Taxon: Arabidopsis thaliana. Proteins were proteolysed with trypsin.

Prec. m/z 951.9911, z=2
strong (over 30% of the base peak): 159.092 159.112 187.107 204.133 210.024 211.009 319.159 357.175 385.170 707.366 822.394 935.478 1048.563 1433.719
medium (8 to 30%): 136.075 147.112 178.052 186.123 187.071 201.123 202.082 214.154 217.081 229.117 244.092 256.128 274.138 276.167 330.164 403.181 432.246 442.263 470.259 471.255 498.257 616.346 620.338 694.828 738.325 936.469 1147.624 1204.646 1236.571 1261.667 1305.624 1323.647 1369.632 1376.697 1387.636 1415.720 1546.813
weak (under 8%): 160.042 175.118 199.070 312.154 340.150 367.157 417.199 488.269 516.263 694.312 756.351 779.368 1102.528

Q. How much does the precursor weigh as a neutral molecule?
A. By the relation M = (m/z − 1.00728) × 2, M is 1901.968 Da.

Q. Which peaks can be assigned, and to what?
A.
| m/z | ion |
|---|---|
| 357.175 | b3+ |
| 1433.719 | y15+ |
| 159.112 | int(SV-CO) |
| 187.107 | int(SV) |
| 935.478 | y9+ |
| 1048.563 | y10+ |
| 707.366 | y7+ |
| 822.394 | y8+ |
| 1376.697 | y14+ |
| 1261.667 | y13+ |
| 229.117 | b2+ |
| 244.092 | int(DQ) |
| 1204.646 | y12+ |
| 1546.813 | y16+ |
| 470.259 | b4+ |
| 1323.647 | b14-NH3+ |
| 1147.624 | y11+ |
| 442.263 | a4+ |
| 620.338 | y6+ |
| 276.167 | y2+ |
| 1415.720 | y15-H2O+ |
| 201.123 | a2+ |
| 175.118 | y1+ |
| 516.263 | y10-NH3++ |
| 340.150 | b3-NH3+ |
| 756.351 | b8+ |

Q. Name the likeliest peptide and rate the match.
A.
1. LDQIGN[Deamidated]GGVIIDSGTSVTR (prob. 99%)

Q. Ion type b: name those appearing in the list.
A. b2, b3, b4 and b8.